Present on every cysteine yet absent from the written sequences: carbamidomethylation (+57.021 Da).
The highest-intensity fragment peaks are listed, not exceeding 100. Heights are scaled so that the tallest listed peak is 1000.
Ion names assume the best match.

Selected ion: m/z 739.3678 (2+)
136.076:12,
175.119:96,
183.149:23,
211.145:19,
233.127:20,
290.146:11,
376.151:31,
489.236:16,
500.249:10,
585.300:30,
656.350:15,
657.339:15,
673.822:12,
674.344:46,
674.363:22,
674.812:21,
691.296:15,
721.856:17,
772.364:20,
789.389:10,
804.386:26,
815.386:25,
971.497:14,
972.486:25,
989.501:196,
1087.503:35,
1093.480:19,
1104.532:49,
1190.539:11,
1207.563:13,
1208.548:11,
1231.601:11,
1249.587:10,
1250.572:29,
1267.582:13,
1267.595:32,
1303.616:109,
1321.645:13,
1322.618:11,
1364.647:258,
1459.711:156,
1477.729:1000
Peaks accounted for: y1+ = 175.119, y2+ = 290.146, y5+ = 674.363, y6+ = 789.389, y8+ = 989.501, y9+ = 1104.532, y10+ = 1267.595, y11+ = 1364.647, b2+ = 211.145, b4+ = 489.236, b7+ = 804.386, b11+ = 1303.616, y5-H2O+ = 656.350, y5-NH3+ = 657.339, y6-NH3+ = 772.364, y8-H2O+ = 971.497, y8-NH3+ = 972.486, y9-NH3+ = 1087.503, y10-H2O+ = 1249.587, y10-NH3+ = 1250.572, y11-H2O++ = 673.822, a2+ = 183.149, precursor+ = 1477.729, PYD internal = 376.151, DEVR internal = 500.249, PYDSLD internal = 691.296, imm. Y = 136.076
Candidate sequences:
1. LPYDSLDEVRDR 99%
PTMs: none; Formula: C63H100N18O23; Error: +0.1 ppm; Measured neutral mass: 1476.721 Da; Order taken from the database: S5-L6, E8-R10

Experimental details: Organisms in this study: Spodoptera frugiperda and Trichoplusia ni. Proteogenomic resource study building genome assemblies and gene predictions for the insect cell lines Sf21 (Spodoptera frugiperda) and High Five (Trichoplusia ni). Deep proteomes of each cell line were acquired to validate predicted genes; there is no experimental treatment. The sample: strain: High Five; material: cells; extract: tryptic peptides, high pH reversed-phase prefractionated; method: MaxQuant Andromeda peak list, HCD FTMS. Peptides were generated by digestion with trypsin. Multiply charged fragments may be listed at their singly charged m/z, since the data were charge-deconvoluted.